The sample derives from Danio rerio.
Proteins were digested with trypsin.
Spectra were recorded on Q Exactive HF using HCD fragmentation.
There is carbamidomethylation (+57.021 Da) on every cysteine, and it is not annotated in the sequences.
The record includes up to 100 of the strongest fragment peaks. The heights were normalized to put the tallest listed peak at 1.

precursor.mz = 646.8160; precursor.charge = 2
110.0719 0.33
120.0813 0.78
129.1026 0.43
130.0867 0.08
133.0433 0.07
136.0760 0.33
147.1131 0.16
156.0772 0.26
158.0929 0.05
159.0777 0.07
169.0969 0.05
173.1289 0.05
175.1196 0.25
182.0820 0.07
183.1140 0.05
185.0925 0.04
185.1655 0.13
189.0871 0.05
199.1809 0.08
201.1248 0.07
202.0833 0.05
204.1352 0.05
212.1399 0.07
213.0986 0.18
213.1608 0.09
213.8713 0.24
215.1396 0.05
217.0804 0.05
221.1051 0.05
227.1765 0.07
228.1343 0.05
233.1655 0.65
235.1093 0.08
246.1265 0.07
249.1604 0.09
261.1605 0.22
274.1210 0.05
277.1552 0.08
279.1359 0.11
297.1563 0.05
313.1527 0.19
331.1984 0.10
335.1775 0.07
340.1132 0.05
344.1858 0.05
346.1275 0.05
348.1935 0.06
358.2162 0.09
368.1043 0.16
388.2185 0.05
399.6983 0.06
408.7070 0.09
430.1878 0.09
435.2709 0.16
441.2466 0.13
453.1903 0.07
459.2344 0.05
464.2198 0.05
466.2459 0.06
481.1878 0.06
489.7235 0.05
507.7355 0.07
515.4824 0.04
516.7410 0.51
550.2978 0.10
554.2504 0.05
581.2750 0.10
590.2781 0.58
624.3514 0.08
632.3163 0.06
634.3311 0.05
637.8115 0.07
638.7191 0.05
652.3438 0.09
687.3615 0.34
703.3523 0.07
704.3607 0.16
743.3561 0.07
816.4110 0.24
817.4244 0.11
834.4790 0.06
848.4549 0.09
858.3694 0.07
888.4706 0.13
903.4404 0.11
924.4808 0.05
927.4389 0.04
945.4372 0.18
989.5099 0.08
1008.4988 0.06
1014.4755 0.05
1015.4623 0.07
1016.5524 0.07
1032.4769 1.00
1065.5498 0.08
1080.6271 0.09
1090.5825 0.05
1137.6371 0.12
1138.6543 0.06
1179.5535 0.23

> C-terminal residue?
That is arginine (R).

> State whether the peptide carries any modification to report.
No, none to report.

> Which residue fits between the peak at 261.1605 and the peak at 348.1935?
Difference 87.0330, in line with serine (S) (residue mass 87.0320).

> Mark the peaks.
| m/z | ion |
|---|---|
| 175.12 | y1 +R |
| 435.27 | y3 +LF |
| 550.30 | y4 +D |
| 687.36 | y5 +H |
| 344.19 | y5^2 |
| 816.41 | y6 +E |
| 408.71 | y6^2 |
| 945.44 | y7 +E |
| 1032.48 | y8 +S |
| 516.74 | y8^2 |
| 1179.55 | y9 +F |
| 590.28 | y9^2 |
| 261.16 | b2 +IF |
| 348.19 | b3 +S |
| 858.37 | b7 |
| 158.09 | y1-17 |
| 335.18 | y5-18^2 |
| 399.70 | y6-18^2 |
| 927.44 | y7-18 |
| 464.22 | y7-18^2 |
| 1014.48 | y8-18 |
| 1015.46 | y8-17 |
| 507.74 | y8-18^2 |
| 581.28 | y9-18^2 |
| 233.17 | a2 |
| 637.81 | p-18^2 |
| 235.11 | internal-FS |
| 346.13 | internal-SEE |
| 110.07 | imm. H |
| 120.08 | imm. F |

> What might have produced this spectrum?
* IFSEEHDLFR - 99%